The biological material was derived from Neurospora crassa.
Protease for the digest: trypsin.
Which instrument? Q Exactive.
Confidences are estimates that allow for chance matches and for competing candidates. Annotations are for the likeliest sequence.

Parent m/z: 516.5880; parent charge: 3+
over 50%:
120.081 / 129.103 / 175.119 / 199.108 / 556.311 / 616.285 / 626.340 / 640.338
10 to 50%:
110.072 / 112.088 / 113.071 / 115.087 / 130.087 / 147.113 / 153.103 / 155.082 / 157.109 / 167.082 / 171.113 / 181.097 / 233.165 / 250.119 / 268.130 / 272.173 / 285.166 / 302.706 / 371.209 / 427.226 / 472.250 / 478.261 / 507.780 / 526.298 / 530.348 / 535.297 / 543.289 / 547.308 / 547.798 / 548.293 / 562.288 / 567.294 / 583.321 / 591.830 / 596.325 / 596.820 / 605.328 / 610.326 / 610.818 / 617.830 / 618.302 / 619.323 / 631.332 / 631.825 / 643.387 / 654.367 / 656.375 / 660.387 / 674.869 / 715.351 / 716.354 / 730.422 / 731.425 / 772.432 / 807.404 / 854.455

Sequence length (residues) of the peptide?
Residue count: 13.

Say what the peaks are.
y1 (175.119), y2 (272.173), y5 (654.367), y8 2+ (507.780), y9 2+ (556.311), y10 2+ (591.830), b2 (199.108), y1-H2O (157.109), y9-H2O 2+ (547.308), y9-NH3 2+ (547.798), y10-NH3 2+ (583.321), y11-H3PO4 2+ (626.340), y12-H3PO4 2+ (674.869), b2-H2O (181.097), b3-H3PO4 (268.130), a2 (171.113), immonium R-NH3 (112.088), immonium F (120.081)

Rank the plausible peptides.
TPS(+79.97)APGFRPERPR
Certainty: 0.98
Not ruled out: nothing close

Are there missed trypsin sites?
No site was missed.